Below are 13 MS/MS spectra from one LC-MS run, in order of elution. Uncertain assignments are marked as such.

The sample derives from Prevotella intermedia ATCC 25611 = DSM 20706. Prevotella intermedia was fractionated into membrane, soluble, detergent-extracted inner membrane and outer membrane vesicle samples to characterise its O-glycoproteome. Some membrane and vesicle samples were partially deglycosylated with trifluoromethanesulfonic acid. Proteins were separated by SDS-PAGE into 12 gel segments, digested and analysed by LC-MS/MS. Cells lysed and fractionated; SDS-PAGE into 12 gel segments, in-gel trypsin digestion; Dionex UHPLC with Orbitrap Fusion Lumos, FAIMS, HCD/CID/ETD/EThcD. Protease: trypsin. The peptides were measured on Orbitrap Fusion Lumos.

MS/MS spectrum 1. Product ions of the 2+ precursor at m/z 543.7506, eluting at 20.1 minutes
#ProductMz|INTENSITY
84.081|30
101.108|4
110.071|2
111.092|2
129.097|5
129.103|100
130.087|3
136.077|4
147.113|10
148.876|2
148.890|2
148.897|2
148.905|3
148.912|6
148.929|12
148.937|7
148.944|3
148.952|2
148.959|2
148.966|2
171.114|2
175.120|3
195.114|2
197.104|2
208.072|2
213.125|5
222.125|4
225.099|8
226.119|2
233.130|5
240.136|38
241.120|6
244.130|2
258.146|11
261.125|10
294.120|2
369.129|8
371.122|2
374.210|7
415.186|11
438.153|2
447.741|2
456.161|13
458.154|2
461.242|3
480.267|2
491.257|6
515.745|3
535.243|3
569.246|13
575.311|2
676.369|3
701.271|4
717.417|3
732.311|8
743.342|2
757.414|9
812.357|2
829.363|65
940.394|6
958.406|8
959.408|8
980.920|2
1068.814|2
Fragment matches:
y1	147.11
y2	369.13
y3	456.16
y4	569.25
y5	732.31
y6	829.36
y6 2+	415.19
y7	958.41
b2	258.15
b7	940.39
y1-H2O	129.10
y1-NH3	130.09
y3-H2O	438.15
b2-H2O	240.14
b2-NH3	241.12
a1	101.11
parent-NH3 2+	535.24
internal PY-CO	233.13
internal PY	261.13
internal PYL	374.21
internal PYLS	461.24
immonium K-NH3	84.08
immonium Y	136.08
y7 isotope	959.41
Putative peptide: KEPYLSC(cys)K
Reliability: highly likely, 90%
Modified residues: cysteinylation on C7; Calculated mass: 1085.4886 Da; Residues the ladder does not order: none

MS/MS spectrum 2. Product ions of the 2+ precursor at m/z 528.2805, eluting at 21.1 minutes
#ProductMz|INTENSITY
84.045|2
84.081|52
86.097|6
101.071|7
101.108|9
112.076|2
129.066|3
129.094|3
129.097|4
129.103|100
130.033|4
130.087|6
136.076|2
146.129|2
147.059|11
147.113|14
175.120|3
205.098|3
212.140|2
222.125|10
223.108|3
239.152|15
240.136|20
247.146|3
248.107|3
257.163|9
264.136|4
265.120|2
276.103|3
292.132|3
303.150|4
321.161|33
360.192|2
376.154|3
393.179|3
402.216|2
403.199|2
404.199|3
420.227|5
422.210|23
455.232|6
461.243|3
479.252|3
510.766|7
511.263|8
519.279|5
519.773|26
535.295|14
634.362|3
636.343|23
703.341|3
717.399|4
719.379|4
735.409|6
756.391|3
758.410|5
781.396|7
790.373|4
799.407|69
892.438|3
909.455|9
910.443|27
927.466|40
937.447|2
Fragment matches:
y1	147.11
y2	321.16
y3	422.21
y4	535.30
y5	636.34
y6	799.41
y7	927.47
b2	257.16
b3	420.23
b5	634.36
b6	735.41
b7	909.46
b7 2+	455.23
y1-H2O	129.10
y1-NH3	130.09
y2-H2O	303.15
y3-H2O	404.20
y6-H2O	781.40
y7-NH3	910.44
b2-H2O	239.15
b2-NH3	240.14
b3-H2O	402.22
b3-NH3	403.20
b6-H2O	717.40
a1	101.11
parent-H2O 2+	519.28
parent-NH3 2+	519.77
internal TC(pam)-CO	248.11
internal QY-CO	264.14
internal YT	265.12
internal TC(pam)	276.10
internal QY	292.13
internal QYT	393.18
internal YTLT	479.25
immonium Q-NH3	84.05
immonium K-NH3	84.08
immonium L/I	86.10
immonium Q	101.07
immonium Y	136.08
Putative peptide: KQYTLTC(pam)K
Reliability: highly likely, 90%
Modified residues: propionamide on C7; Calculated mass: 1054.5481 Da; Residues the ladder does not order: none

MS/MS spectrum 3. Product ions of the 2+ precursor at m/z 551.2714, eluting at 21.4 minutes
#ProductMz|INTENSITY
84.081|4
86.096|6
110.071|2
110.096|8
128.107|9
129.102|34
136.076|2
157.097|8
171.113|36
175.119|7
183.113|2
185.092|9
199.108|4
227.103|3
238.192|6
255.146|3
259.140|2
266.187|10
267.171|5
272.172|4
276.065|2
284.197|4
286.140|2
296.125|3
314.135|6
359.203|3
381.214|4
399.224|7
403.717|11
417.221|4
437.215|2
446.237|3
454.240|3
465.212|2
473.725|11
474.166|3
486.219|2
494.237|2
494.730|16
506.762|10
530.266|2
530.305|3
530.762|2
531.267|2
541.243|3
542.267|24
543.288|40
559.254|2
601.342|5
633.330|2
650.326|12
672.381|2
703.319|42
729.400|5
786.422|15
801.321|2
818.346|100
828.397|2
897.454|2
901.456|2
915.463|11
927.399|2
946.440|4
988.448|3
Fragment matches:
y1	175.12
y2	272.17
y3	359.20
y4	446.24
y5	543.29
y6	703.32
y7	818.35
y8	946.44
y8 2+	473.73
b2	284.20
b3	399.22
b4	559.25
y2-NH3	255.15
y7-NH3	801.32
y8-NH3 2+	465.21
b2-H2O	266.19
b2-NH3	267.17
b3-H2O	381.21
b4-H2O	541.24
a1	128.11
parent-H2O 2+	542.27
internal PS-CO	157.10
internal PS	185.09
internal DC(cam)	276.07
immonium K-NH3	84.08
immonium L/I	86.10
Putative peptide: (ac)-LKDC(cam)PSSPR
Reliability: highly likely, 85%
Runners-up: something unlisted (less likely, 15%)
Modified residues: acetylation on the N-terminus and carbamidomethylation on C4; Calculated mass: 1100.5284 Da; Protein match: Large ribosomal subunit protein uL22 (rplV, A0A0H5B632); Residues the ladder does not order: none

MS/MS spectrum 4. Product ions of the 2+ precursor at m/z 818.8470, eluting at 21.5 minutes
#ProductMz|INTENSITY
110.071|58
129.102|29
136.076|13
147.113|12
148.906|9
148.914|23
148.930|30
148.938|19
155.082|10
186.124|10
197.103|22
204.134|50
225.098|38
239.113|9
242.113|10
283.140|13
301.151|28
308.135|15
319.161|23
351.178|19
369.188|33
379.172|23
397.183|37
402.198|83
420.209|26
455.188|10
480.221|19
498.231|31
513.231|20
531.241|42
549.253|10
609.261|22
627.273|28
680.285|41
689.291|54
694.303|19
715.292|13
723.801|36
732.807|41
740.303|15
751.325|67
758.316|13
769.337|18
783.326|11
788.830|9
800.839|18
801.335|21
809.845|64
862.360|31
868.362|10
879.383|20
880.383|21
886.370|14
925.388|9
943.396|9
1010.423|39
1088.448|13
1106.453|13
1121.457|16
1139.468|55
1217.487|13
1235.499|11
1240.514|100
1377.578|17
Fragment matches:
y1	147.11
y2	204.13
y3	301.15
y4	402.20
y5	531.24
y6	694.30
y7	751.33
y8	879.38
y9	1010.42
y10	1139.47
y11	1240.51
y12	1377.58
y12 2+	689.29
y13 2+	732.81
y14 2+	783.33
b4	397.18
b5	498.23
b6	627.27
b7	758.32
b8	886.37
b9	943.40
b10	1106.45
b11	1235.50
y1-H2O	129.10
y2-H2O	186.12
y3-H2O	283.14
y5-H2O	513.23
y8-NH3	862.36
y10-H2O	1121.46
y12-H2O 2+	680.29
y13-H2O 2+	723.80
b2-H2O	155.08
b3-H2O	242.11
b4-H2O	379.17
b5-H2O	480.22
b6-H2O	609.26
b7-H2O	740.30
b8-H2O	868.36
b9-H2O	925.39
b10-H2O	1088.45
b11-H2O	1217.49
a4	369.19
parent-H2O 2+	809.85
internal SH-CO	197.10
internal SH	225.10
internal HT	239.11
internal SHTE	455.19
immonium H	110.07
immonium Y	136.08
y8 isotope	880.38
Putative peptide: ATSHTEMQGYETD(-h2o)GK
Reliability: about even, 40%
Runners-up: ATSHTEMQGYET(-h2o)DGK (less likely, 25%); ATSHTEMQGYE(-h2o)TDGK (less likely, 20%)
The site of the modification is ambiguous.
Protein match: PorT family protein (CTI18_05610, A0A2G8IBC9)

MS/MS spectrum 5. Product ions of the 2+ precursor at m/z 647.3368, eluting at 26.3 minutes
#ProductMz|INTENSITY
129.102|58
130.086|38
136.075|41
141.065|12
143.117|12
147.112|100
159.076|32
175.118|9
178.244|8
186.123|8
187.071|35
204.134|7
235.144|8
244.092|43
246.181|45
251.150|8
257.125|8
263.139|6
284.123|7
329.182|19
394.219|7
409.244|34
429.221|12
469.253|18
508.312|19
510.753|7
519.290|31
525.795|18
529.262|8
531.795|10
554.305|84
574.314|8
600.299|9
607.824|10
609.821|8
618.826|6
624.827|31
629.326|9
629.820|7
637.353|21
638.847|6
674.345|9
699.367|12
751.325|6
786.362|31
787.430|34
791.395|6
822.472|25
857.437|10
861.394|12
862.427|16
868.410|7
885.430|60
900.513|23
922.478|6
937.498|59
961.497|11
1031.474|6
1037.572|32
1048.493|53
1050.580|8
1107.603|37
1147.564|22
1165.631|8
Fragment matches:
y1	147.11
y2	246.18
y3	409.24
y4	508.31
y5	637.35
y6	822.47
y7	937.50
y7 2+	469.25
y8	1050.58
y8 2+	525.80
y9	1107.60
y9 2+	554.31
y10 2+	618.83
b2	187.07
b3	244.09
b7	786.36
b8	885.43
b9	1048.49
b10	1147.56
y1-H2O	129.10
y1-NH3	130.09
y10-H2O 2+	609.82
b8-NH3	868.41
b9-NH3	1031.47
a2	159.08
a8	857.44
internal VY-CO	235.14
internal VY	263.14
internal DK(cam)EV	529.26
immonium Y	136.08
Putative peptide: GEGLDK(cam)EVYVK
Reliability: more likely than not, 75%
Runners-up: something unlisted (less likely, 25%)

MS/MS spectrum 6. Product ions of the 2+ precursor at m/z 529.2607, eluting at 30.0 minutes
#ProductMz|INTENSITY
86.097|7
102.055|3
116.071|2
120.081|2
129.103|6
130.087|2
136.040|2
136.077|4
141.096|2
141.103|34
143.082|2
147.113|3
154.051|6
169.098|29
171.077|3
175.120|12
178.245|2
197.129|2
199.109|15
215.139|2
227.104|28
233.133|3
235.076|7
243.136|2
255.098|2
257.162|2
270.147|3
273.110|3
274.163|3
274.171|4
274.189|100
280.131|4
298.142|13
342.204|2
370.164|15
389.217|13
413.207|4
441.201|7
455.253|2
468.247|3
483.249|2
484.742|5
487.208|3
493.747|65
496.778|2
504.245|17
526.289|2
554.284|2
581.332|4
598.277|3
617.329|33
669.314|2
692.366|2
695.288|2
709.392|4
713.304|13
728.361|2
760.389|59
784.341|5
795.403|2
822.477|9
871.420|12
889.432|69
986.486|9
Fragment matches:
y1	175.12
y2	274.19
y3	389.22
y4	504.25
y5	617.33
y6	760.39
y7	889.43
y8	986.49
y8 2+	493.75
b2	169.10
b3	298.14
b4	441.20
b5	554.28
b6	669.31
b7	784.34
y2-NH3	257.16
y7-H2O	871.42
y8-H2O 2+	484.74
b3-H2O	280.13
a2	141.10
a3	270.15
a4	413.21
a5	526.29
internal PE-CO	199.11
internal PE	227.10
internal EE(me)-H2O	255.10
internal EE(me)	273.11
internal PEE(me)	370.16
internal PEE(me)L	483.25
internal E(me)LDD	487.21
internal PEE(me)LD	598.28
internal PEE(me)LDD	713.30
immonium L/I	86.10
immonium E	102.06
Putative peptide: APEE(me)LDDVR
Reliability: highly likely, 90%
Modified residues: methylation on E4; Calculated mass: 1056.5088 Da; Residues the ladder does not order: none

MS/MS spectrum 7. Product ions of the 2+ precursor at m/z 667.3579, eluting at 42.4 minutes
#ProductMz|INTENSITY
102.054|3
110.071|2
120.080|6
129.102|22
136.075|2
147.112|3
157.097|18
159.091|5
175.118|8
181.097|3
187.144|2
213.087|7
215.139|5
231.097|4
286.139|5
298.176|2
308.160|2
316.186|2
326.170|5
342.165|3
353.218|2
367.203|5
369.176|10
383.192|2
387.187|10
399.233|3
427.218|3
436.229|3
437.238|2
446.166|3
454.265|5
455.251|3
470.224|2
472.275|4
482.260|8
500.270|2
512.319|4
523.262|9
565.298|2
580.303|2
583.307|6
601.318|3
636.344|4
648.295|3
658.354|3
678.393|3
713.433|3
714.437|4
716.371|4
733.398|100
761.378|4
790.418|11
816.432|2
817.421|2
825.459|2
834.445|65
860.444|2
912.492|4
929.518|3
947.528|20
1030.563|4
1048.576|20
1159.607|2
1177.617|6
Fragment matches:
y1	175.12
y3	436.23
y4	523.26
y5	636.34
y6	733.40
y6 2+	367.20
y7	834.45
y8	947.53
y9	1048.58
y10	1177.62
b2	157.10
b3	286.14
b4	387.19
b5	500.27
b6	601.32
b11	1159.61
y6-NH3	716.37
y7-H2O	816.43
y7-NH3	817.42
y8-H2O	929.52
y9-H2O	1030.56
y10-H2O 2+	580.30
b4-H2O	369.18
b5-H2O	482.26
b6-H2O	583.31
a2	129.10
a5	472.28
parent-H2O 2+	658.35
internal TL-CO	187.14
internal ET-H2O	213.09
internal TL	215.14
internal ET	231.10
internal PIS	298.18
internal TLT	316.19
immonium E	102.05
immonium F	120.08
Putative peptide: GVETLTPISFNR
Reliability: almost certain, 99%
Modified residues: none; Calculated mass: 1332.7038 Da; Residues the ladder does not order: G1-V2, F10-N11

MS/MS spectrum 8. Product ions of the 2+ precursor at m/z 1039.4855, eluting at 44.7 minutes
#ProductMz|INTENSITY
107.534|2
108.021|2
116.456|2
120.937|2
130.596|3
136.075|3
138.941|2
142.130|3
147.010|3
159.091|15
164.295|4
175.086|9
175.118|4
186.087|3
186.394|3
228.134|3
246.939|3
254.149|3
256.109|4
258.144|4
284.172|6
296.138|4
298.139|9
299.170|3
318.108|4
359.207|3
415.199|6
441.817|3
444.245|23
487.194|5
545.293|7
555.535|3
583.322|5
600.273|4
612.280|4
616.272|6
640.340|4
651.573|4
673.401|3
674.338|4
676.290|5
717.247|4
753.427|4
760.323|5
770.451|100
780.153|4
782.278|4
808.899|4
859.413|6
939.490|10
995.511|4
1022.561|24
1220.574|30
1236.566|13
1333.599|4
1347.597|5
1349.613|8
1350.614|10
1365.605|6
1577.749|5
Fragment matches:
y4	444.25
y5	545.29
y6	674.34
y8	859.41
y11	1236.57
y12	1365.61
b3	415.20
b5	600.27
b11	1333.60
y2-H2O	258.14
y12-H2O	1347.60
internal PAE	298.14
internal ANI	299.17
internal DWAN	487.19
immonium Y	136.08
immonium W	159.09
Putative peptide: IDWANIEP(ox)TYNAETPAEK
Reliability: more likely than not, 65%
Runners-up: something unlisted (less likely, 35%)

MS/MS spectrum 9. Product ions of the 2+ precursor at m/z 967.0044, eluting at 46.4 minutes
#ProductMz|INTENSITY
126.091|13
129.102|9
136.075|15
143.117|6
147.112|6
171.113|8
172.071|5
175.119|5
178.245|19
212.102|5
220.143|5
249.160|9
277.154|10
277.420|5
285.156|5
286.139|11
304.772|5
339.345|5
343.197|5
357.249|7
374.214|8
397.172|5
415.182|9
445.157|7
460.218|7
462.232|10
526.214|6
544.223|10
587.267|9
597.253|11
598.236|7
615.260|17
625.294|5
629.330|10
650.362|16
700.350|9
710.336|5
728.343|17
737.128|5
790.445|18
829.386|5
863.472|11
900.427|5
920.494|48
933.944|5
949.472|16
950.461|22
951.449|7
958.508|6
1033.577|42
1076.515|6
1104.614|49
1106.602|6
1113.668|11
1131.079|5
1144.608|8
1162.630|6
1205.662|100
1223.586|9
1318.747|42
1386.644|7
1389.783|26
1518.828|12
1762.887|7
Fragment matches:
y1	175.12
y3	374.21
y5	650.36
y7	863.47
y8	920.49
y9	1033.58
y10	1104.61
y11	1205.66
y12	1318.75
y13	1389.78
y14	1518.83
y16	1762.89
b1	171.11
b2	286.14
b3	415.18
b4	544.22
b5	615.26
b6	728.34
b7	829.39
b8	900.43
b3-H2O	397.17
b4-H2O	526.21
b5-H2O	597.25
b5-NH3	598.24
b6-H2O	710.34
a1	143.12
a5	587.27
a6	700.35
internal GN	172.07
internal YL-CO	249.16
internal YL	277.15
internal LGN	285.16
internal TALG	343.20
internal DEEA	445.16
immonium Y	136.08
Putative peptide: (ac)-KDEEAITALGNVYLAQR
Reliability: more likely than not, 80%
Runners-up: K(ac)DEEAITALGNVYLAQR (less likely, 10%)
The site of the modification is ambiguous.

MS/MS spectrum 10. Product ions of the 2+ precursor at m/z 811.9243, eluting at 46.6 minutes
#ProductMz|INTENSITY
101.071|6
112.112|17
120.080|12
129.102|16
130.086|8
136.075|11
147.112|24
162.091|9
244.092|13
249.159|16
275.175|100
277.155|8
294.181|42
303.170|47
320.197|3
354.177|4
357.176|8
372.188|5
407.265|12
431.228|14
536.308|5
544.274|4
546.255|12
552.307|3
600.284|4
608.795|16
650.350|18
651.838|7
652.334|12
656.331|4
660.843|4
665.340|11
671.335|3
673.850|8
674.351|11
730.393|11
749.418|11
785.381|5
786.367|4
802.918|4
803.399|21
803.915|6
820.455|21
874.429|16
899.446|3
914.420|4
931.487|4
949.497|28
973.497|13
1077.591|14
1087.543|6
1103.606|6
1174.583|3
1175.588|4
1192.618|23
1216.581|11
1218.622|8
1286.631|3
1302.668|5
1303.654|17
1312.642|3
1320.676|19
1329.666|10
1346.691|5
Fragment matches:
y1	147.11
y2	294.18
y3	407.27
y4	536.31
y5	650.35
y6	749.42
y7	820.46
y8	949.50
y9	1077.59
y10	1192.62
y11	1320.68
y11 2+	660.84
b2	303.17
b3	431.23
b4	546.26
b5	674.35
b6	803.40
b7	874.43
b8	973.50
b9	1087.54
b9 2+	544.27
b10	1216.58
b10 2+	608.80
b11	1329.67
b11 2+	665.34
y1-H2O	129.10
y1-NH3	130.09
y2-NH3	277.16
y8-H2O	931.49
y10-NH3	1175.59
y11-H2O	1302.67
y11-NH3	1303.65
y11-H2O 2+	651.84
y11-NH3 2+	652.33
b6-H2O	785.38
b6-NH3	786.37
b10-NH3 2+	600.28
b11-NH3	1312.64
a1	162.09
a2	275.18
parent-H2O 2+	802.92
internal QD	244.09
internal LQD	357.18
internal QDK	372.19
immonium Q	101.07
immonium F	120.08
immonium Y	136.08
Putative peptide: (+26)-YLQDKEAVNELFK
Reliability: about even, 60%
Runners-up: something unlisted (about even, 40%)

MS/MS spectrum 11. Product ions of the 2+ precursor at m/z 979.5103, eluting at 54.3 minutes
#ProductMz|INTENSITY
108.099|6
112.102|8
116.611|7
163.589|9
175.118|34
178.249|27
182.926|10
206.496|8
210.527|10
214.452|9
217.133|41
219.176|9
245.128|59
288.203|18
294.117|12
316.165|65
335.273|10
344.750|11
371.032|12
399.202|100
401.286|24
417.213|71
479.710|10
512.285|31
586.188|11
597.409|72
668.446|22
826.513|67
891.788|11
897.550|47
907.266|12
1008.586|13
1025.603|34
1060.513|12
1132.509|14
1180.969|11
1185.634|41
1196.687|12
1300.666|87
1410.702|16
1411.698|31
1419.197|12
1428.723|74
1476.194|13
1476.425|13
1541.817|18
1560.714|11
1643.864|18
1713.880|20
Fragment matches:
y1	175.12
y2	288.20
y3	401.29
y5	597.41
y6	668.45
y8	826.51
y9	897.55
y10	1025.60
y11	1185.63
y12	1300.67
y13	1428.72
y14	1541.82
y16	1713.88
b2	245.13
b3	316.17
b4	417.21
b10	1132.51
y10-NH3	1008.59
y13-H2O	1410.70
y13-NH3	1411.70
b4-H2O	399.20
b5-H2O	512.29
a2	217.13
Putative peptide: (+26)-FAATLQDC(cam)QAGTAPVLIR
Reliability: highly likely, 85%
Runners-up: something unlisted (less likely, 15%)
Modified residues: an acetaldehyde adduct on the N-terminus and carbamidomethylation on C8; Calculated mass: 1957.0091 Da; Residues the ladder does not order: F1-A2, G11-T12, P14-V15

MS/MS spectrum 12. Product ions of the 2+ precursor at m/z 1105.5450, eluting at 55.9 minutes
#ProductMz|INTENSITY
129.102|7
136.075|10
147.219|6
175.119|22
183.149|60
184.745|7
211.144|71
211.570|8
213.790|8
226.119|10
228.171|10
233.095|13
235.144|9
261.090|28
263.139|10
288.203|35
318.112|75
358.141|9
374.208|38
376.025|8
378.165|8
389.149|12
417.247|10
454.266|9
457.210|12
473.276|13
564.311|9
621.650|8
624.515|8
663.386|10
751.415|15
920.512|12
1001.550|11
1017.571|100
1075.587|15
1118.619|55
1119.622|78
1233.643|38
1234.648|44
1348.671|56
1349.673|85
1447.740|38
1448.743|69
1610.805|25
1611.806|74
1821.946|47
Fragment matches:
y1	175.12
y2	288.20
y3	417.25
y4	564.31
y5	663.39
y8	920.51
y9	1017.57
y10	1118.62
y11	1233.64
y12	1348.67
y13	1447.74
y14	1610.81
b2	261.09
b3	318.11
b4	389.15
a2	233.10
internal PI-CO	183.15
internal PI	211.14
internal GAP	226.12
internal YV-CO	235.14
internal YV	263.14
internal PIY	374.21
internal YVD	378.17
internal PGLSV	454.27
internal PIYV	473.28
immonium Y	136.08
y10 isotope	1119.62
y11 isotope	1234.65
y12 isotope	1349.67
y13 isotope	1448.74
y14 isotope	1611.81
Putative peptide: MEGAPIYVDDTPGLSVFELR picked at isotope +1
Reliability: almost certain, 99%
Modified residues: none; Calculated mass: 2208.0773 Da; Residues the ladder does not order: M1-E2, P5-I6, G13-S15

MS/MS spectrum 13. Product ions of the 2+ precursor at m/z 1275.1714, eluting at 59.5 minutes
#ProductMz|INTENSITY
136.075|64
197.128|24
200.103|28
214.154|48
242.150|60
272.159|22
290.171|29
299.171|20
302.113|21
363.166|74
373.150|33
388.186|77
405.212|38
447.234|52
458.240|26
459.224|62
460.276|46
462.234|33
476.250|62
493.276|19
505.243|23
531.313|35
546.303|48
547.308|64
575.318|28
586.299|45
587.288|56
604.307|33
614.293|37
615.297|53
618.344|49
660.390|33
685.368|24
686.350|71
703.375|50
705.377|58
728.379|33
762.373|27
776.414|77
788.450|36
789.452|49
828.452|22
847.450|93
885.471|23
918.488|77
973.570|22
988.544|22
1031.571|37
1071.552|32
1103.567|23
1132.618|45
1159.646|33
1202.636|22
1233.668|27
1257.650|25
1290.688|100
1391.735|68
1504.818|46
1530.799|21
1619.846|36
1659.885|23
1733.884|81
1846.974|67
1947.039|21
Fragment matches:
y2	290.17
y4	460.28
y5	531.31
y6	618.34
y7	705.38
y8	776.41
y9	847.45
y10	918.49
y11	1031.57
y12	1132.62
y13	1233.67
y14	1290.69
y15	1391.74
y16	1504.82
y17	1619.85
y18	1733.88
y19	1846.97
b2	242.15
b3	405.21
b4	476.25
b5	604.31
b6	703.38
y2-H2O	272.16
y24-NH3 2+	1202.64
b3-NH3	388.19
b4-H2O	458.24
b4-NH3	459.22
b5-H2O	586.30
b6-H2O	685.37
b6-NH3	686.35
a2	214.15
internal AQ	200.10
internal AQV	299.17
internal YAQ	363.17
internal YAQV	462.23
immonium Y	136.08
Putative peptide: QIYAQVINDLTGTTLAAASSAGLE(me)K
Reliability: highly likely, 90%
Modified residues: methylation on E24; Calculated mass: 2548.3384 Da; Protein match: Large ribosomal subunit protein uL18 (rplR, A0A2D3NDF7); Residues the ladder does not order: Q1-I2, G22-L23, E24-K25